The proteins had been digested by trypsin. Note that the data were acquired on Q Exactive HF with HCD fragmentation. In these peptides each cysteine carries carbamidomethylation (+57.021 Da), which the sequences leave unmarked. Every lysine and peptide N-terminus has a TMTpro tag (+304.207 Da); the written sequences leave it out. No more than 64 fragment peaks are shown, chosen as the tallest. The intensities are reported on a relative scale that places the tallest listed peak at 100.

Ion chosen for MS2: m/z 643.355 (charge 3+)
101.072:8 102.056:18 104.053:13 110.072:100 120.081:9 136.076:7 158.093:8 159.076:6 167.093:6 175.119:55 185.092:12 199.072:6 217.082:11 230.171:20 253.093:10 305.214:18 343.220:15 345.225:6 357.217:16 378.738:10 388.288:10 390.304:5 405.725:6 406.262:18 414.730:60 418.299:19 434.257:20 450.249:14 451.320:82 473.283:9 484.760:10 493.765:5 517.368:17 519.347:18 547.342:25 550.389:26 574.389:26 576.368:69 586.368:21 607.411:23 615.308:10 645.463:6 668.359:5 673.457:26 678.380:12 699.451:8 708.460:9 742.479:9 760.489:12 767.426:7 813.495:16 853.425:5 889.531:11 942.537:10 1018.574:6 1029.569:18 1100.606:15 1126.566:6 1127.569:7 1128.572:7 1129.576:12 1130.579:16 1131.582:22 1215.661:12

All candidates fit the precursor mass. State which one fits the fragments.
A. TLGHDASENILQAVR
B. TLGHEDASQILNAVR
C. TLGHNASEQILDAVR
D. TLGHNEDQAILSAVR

Option A: TLGHDASENILQAVR. Count the b and y ions that match: 17 for A, 8 for B, 6 for C and 6 for D.

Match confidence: 99%
Ions assigned:
175.12 y1
345.23 y3
473.28 y4
586.37 y5
699.45 y6
813.50 y7
942.54 y8
1029.57 y9
1100.61 y10
406.26 b1
519.35 b2
576.37 b3
357.22 b4++
414.73 b5++
450.25 b6++
493.77 b7++
615.31 b9++
158.09 y1-NH3
405.73 b5-H2O++
484.76 b7-H2O++
159.08 int AS
199.07 int SE-H2O
217.08 int SE
253.09 int HD
101.07 Q immonium
102.06 E immonium
110.07 H immonium
305.21 cleaved tag